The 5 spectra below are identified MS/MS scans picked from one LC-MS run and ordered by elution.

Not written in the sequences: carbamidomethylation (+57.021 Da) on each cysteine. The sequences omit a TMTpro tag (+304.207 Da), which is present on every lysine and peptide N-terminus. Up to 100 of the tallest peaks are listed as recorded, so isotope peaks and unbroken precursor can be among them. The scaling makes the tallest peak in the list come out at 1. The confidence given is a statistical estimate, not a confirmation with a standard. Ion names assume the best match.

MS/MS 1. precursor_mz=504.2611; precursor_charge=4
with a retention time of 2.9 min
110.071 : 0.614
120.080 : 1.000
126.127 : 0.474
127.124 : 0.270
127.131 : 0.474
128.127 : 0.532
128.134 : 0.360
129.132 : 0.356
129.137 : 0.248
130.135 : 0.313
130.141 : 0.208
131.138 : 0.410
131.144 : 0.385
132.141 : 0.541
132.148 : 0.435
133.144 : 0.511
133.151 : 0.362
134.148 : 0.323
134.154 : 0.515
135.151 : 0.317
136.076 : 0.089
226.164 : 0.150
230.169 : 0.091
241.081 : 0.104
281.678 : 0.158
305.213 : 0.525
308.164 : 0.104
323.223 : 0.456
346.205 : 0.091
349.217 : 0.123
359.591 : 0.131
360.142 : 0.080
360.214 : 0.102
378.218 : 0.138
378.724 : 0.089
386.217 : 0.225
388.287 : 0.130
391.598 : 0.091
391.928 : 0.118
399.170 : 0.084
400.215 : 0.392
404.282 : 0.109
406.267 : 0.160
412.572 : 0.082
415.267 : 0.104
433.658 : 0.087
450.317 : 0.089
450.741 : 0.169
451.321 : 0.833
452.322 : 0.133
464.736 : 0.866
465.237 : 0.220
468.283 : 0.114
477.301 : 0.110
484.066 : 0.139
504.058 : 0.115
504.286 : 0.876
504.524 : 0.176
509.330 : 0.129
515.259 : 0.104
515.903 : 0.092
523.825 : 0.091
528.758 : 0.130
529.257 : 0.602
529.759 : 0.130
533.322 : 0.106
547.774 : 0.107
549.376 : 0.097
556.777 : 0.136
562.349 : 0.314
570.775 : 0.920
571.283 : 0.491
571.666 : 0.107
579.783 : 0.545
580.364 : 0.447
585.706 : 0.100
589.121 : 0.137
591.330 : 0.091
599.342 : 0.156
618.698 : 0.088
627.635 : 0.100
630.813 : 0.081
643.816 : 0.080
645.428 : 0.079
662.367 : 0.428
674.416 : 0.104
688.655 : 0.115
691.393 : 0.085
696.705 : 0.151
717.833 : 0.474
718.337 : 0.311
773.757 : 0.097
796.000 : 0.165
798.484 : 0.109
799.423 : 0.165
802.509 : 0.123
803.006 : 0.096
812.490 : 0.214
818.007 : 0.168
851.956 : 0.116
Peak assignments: 451.32 [y1 +K], 226.16 [y1(2+)], 580.36 [y2 +E], 404.28 [b1 +V], 533.32 [b2 +E], 662.37 [b3 +E], 799.42 [b4 +H], 400.22 [b4(2+)], 464.74 [b5(2+) +E], 529.26 [b6(2+) +E], 579.78 [b7(2+) +T], 717.83 [b9(2+) +FE], 562.35 [y2-H2O], 281.68 [y2-H2O(2+)], 691.39 [y3-H2O], 346.21 [y3-H2O(2+)], 570.78 [b7-H2O(2+)], 360.14 [internal EET], 110.07 [imm H], 120.08 [imm F], 305.21 [cleaved tag], 126.13 [reporter], 127.12 [reporter], 127.13 [reporter], 128.13 [reporter], 128.13 [reporter], 129.13 [reporter], 129.14 [reporter], 130.14 [reporter], 130.14 [reporter], 131.14 [reporter], 131.14 [reporter], 132.14 [reporter], 132.15 [reporter], 133.14 [reporter], 133.15 [reporter], 134.15 [reporter], 134.15 [reporter], 135.15 [reporter], 452.32 [y1 M+1], 465.24 [b5(2+) M+1], 529.76 [b6(2+) M+1], 718.34 [b9(2+) M+1]
Match: VEEHEETFEEK
Reliability: 99%
Calculated monoisotopic mass: 2013.0188 Da; Bonds covered: 9 of 10

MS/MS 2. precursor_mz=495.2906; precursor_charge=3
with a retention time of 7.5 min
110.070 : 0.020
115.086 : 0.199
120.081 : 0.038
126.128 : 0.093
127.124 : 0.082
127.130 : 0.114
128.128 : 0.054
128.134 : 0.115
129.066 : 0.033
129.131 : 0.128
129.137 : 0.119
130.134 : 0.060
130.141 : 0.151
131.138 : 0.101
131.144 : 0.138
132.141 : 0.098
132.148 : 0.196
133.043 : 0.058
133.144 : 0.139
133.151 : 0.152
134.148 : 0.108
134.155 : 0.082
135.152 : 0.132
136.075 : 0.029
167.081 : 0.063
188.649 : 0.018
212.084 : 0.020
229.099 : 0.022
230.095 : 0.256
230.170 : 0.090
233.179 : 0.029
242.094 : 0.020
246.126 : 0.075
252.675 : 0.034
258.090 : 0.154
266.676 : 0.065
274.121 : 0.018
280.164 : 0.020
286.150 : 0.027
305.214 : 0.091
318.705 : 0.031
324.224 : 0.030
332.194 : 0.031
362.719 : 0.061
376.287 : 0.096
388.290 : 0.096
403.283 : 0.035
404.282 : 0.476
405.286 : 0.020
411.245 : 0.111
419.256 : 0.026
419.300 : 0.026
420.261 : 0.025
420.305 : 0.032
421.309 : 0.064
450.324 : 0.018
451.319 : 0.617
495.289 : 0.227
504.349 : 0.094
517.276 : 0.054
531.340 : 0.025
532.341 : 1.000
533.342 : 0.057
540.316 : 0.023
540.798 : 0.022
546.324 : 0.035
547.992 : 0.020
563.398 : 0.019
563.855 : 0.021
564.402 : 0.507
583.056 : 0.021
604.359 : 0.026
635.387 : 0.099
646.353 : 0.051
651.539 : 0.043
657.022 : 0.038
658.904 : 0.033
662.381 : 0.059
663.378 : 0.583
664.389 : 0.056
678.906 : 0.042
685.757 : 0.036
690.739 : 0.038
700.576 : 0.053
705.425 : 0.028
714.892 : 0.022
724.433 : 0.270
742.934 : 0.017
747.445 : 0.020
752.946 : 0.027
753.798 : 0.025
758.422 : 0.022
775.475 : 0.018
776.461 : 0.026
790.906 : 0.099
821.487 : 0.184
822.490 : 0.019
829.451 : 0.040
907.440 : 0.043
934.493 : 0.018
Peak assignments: 451.32 [y1 +K], 564.40 [y2 +L], 724.43 [y3 +C], 362.72 [y3(2+)], 821.49 [y4 +P], 411.25 [y4(2+)], 540.80 [y6(2+) +QM], 404.28 [b1 +V], 532.34 [b2 +Q], 663.38 [b3 +M], 646.35 [b3-NH3], 376.29 [a1], 504.35 [a2], 635.39 [a3], 495.29 [p(3+)], 229.10 [internal MP], 230.10 [internal PC-CO], 246.13 [internal CL-CO], 258.09 [internal PC], 274.12 [internal CL], 133.04 [imm C(cam)], 305.21 [cleaved tag], 126.13 [reporter], 127.12 [reporter], 127.13 [reporter], 128.13 [reporter], 128.13 [reporter], 129.13 [reporter], 129.14 [reporter], 130.13 [reporter], 130.14 [reporter], 131.14 [reporter], 131.14 [reporter], 132.14 [reporter], 132.15 [reporter], 133.14 [reporter], 133.15 [reporter], 134.15 [reporter], 134.16 [reporter], 135.15 [reporter], 405.29 [b1 M+1], 533.34 [b2 M+1], 822.49 [y4 M+1]
Match: VQMPCLK
Reliability: 99%
Calculated monoisotopic mass: 1482.8548 Da; Bonds covered: 6 of 6

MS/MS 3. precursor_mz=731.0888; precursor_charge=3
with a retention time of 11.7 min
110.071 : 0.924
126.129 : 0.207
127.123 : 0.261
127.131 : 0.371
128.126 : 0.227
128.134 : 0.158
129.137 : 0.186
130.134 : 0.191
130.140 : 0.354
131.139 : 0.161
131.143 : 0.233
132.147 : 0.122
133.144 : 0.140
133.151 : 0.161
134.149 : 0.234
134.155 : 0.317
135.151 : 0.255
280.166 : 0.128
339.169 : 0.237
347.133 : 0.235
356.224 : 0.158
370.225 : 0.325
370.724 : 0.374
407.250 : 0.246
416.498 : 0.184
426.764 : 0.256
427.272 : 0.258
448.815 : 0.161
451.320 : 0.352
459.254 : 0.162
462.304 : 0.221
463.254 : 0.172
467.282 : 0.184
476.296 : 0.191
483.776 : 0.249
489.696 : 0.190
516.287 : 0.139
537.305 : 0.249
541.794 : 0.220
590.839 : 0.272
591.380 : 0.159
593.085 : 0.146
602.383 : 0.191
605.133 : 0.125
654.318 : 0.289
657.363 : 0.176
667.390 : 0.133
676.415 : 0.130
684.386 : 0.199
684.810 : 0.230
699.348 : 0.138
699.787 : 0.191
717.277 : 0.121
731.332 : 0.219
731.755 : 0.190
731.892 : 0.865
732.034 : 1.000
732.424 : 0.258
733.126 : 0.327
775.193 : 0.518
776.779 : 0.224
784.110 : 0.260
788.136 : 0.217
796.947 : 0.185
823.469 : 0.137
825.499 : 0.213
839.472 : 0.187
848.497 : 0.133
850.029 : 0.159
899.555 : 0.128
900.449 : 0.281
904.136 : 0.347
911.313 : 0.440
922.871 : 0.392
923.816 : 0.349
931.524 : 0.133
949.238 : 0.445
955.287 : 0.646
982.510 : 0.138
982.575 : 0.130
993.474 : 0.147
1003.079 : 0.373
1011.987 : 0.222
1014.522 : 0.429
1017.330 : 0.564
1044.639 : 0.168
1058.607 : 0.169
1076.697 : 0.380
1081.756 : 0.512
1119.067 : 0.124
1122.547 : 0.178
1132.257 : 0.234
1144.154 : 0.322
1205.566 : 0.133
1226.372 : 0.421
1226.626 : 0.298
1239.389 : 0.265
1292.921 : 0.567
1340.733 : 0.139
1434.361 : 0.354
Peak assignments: 602.38 [b3 +SPL], 370.23 [b4(2+) +H], 426.76 [b5(2+) +L], 476.30 [b6(2+) +V], 110.07 [imm H], 126.13 [reporter], 127.12 [reporter], 127.13 [reporter], 128.13 [reporter], 128.13 [reporter], 129.14 [reporter], 130.13 [reporter], 130.14 [reporter], 131.14 [reporter], 131.14 [reporter], 132.15 [reporter], 133.14 [reporter], 133.15 [reporter], 134.15 [reporter], 134.16 [reporter], 135.15 [reporter]
Match: SPLHLVQMPPVIVETAR
Reliability: 90%
Calculated monoisotopic mass: 2190.2519 Da; Bonds covered: 4 of 16

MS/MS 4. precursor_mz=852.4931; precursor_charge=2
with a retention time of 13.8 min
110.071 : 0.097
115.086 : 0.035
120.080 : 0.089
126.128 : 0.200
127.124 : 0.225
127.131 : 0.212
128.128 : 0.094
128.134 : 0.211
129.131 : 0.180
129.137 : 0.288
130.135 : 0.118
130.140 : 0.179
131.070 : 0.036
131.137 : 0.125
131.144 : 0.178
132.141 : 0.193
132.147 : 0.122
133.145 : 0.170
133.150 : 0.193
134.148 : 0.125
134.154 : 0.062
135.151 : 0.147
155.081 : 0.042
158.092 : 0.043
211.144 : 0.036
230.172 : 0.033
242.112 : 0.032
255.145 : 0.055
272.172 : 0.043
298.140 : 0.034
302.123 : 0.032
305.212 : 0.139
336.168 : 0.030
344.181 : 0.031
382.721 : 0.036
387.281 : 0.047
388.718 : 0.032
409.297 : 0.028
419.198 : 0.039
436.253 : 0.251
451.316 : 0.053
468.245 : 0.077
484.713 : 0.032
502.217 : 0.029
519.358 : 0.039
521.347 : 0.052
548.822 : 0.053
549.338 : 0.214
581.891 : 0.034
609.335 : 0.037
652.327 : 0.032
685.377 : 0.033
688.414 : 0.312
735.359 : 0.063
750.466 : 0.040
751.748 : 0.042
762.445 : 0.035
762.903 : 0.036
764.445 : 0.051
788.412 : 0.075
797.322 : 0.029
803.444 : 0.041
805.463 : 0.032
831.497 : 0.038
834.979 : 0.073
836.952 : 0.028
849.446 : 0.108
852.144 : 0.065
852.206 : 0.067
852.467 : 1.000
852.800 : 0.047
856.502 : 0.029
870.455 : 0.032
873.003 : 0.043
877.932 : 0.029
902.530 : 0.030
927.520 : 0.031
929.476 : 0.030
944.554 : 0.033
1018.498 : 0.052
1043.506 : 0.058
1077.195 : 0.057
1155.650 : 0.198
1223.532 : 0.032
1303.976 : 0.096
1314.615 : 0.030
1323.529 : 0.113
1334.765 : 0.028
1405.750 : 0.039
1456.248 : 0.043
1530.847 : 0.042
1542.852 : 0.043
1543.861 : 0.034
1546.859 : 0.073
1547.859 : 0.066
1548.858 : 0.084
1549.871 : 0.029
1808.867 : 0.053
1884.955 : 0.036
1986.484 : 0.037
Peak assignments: 272.17 [y2 +PR], 688.41 [y6], 803.44 [y7 +D], 1155.65 [y11], 436.25 [b1 +M], 549.34 [b2 +I], 158.09 [y1-NH3], 255.15 [y2-NH3], 521.35 [a2], 468.25 [internal PGVVD], 120.08 [imm F], 305.21 [cleaved tag], 126.13 [reporter], 127.12 [reporter], 127.13 [reporter], 128.13 [reporter], 128.13 [reporter], 129.13 [reporter], 129.14 [reporter], 130.14 [reporter], 130.14 [reporter], 131.14 [reporter], 131.14 [reporter], 132.14 [reporter], 132.15 [reporter], 133.15 [reporter], 133.15 [reporter], 134.15 [reporter], 134.15 [reporter], 135.15 [reporter]
Match: MIPGVVDGVFLPR
Reliability: 99%
Calculated monoisotopic mass: 1702.9765 Da; Bonds covered: 5 of 12

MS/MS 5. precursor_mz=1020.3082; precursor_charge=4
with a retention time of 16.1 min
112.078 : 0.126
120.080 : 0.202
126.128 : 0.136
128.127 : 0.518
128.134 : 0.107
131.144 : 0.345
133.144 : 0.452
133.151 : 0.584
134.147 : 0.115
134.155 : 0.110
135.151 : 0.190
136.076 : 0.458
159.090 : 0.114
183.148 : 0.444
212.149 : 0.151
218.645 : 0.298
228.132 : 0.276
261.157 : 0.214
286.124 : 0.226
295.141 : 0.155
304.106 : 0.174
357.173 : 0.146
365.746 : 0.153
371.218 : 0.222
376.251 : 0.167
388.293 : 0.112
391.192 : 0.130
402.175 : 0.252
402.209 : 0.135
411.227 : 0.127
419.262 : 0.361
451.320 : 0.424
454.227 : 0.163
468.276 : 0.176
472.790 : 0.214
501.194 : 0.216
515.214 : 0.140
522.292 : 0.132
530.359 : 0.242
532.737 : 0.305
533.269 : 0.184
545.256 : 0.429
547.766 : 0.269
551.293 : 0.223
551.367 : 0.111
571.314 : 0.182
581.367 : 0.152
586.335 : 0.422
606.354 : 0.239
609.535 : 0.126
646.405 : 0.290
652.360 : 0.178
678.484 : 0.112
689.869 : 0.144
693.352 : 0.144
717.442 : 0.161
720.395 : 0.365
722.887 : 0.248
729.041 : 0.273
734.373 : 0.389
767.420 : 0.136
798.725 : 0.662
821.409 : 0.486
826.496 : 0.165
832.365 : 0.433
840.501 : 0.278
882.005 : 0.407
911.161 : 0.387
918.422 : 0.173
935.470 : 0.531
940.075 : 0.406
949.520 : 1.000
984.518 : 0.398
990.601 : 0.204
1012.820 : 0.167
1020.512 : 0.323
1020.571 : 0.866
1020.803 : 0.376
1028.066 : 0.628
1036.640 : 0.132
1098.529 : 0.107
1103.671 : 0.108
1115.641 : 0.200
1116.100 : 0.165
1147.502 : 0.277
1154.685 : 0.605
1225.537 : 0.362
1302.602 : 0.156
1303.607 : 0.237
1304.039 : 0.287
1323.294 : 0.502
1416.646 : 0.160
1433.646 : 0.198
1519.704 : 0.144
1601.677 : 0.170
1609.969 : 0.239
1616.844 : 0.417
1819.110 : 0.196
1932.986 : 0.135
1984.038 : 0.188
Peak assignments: 451.32 [y1 +K], 826.50 [y4 +FVE], 1036.64 [y6 +PL], 940.08 [y11(2+)], 990.60 [y12(2+) +T], 1323.29 [y18(2+)], 1115.64 [y24(3+)], 419.26 [b1 +N], 734.37 [b3 +WE], 821.41 [b4 +S], 935.47 [b5 +N], 1098.53 [b6 +Y], 1302.60 [b8 +FG], 1433.65 [b9 +M], 918.42 [b5-NH3], 1416.65 [b9-NH3], 286.12 [internal GMP], 454.23 [internal PLQD], 120.08 [imm F], 136.08 [imm Y], 159.09 [imm W], 126.13 [reporter], 128.13 [reporter], 128.13 [reporter], 131.14 [reporter], 133.14 [reporter], 133.15 [reporter], 134.15 [reporter], 134.16 [reporter], 135.15 [reporter], 1303.61 [b8 M+1]
Match: NWESNYFGMPLQDLVTAEKPIPLFVEK
Reliability: 90%
Calculated monoisotopic mass: 4077.2107 Da; Bonds covered: 12 of 26

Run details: The sample was obtained from Homo sapiens. The digest was prepared with trypsin. Instrument = Orbitrap Astral; fragmentation = HCD.